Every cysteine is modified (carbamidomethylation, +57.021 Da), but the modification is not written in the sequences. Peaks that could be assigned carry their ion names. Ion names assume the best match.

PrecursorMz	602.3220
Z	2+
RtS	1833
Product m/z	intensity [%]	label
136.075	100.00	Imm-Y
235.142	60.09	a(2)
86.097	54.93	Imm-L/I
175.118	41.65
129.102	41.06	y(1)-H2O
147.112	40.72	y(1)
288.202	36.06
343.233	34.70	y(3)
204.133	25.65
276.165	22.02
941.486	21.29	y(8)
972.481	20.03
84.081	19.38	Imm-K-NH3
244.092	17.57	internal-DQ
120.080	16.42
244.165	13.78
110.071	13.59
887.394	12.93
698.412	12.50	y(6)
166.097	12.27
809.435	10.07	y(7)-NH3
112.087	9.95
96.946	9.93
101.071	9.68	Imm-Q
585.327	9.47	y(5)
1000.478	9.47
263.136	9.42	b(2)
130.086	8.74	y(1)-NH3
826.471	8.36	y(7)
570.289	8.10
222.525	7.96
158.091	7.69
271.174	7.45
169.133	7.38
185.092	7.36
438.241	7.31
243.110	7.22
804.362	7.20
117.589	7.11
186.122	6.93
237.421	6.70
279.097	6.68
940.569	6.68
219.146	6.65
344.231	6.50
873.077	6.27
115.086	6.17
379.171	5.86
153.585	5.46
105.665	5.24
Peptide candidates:
1. VYDQLNQPVK, confident, 99%
Mods: none
Share of listed intensity explained: 54%
Backbone bonds with an ion: 6 of 9
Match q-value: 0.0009
Protein's organism: Nitrospira moscoviensis
Residues whose order the peaks leave open: V1-Y2, N6-Q7, P8-V9

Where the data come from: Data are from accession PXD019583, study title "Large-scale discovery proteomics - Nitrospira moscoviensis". Taxonomy: Nitrospira moscoviensis. The digesting enzyme was trypsin. The peptides were measured on Q Exactive.